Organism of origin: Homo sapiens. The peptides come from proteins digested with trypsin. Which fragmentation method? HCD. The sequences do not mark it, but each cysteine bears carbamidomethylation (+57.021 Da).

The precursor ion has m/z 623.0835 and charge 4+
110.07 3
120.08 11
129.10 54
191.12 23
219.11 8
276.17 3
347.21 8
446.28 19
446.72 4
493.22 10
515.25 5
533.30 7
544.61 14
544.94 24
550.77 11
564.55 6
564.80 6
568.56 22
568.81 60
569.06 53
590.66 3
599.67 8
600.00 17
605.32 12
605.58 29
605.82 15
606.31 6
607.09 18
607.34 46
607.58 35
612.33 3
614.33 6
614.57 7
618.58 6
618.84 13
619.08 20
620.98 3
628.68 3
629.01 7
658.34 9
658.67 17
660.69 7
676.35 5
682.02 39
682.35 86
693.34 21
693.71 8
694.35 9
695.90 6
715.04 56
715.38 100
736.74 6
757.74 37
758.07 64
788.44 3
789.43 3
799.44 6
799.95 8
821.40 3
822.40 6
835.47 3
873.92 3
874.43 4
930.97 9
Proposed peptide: AFKVALLDVFREAHAQSIGM[Oxidation]NR, secure
Modifications: oxidation on M20 | Formula: C110H177N33O31S | Error: +1.6 ppm | Bond coverage: 14 of 21 | Protein's organism: Homo sapiens
Assigned peaks: [(110.07, "Imm-H"), (120.08, "Imm-F"), (191.12, "a2"), (219.11, "b2"), (347.21, "b3"), (446.28, "b4"), (446.72, "y8^2"), (493.22, "y4"), (515.25, "y9^2"), (533.30, "b14^3"), (544.61, "y14^3"), (544.94, "y14^3 13C"), (550.77, "y10^2"), (568.56, "y20^4"), (599.67, "b16^3"), (600.00, "b16^3 13C"), (605.32, "y21^4"), (605.58, "y21^4 13C"), (605.82, "y21^4 13C2"), (606.31, "y5"), (607.09, "p-64^4"), (607.34, "p-64^4 13C"), (607.58, "p-64^4 13C2"), (618.58, "p-18^4"), (618.84, "p-17^4"), (619.08, "p-17^4 13C"), (628.68, "b17^3"), (658.34, "y17^3"), (658.67, "y17^3 13C"), (682.02, "y18^3"), (682.35, "y18^3 13C"), (693.34, "y6"), (715.04, "y19^3"), (715.38, "y19^3 13C"), (757.74, "y20^3"), (758.07, "y20^3 13C"), (799.44, "b14^2"), (821.40, "y7"), (873.92, "y15^2"), (874.43, "y8-18")]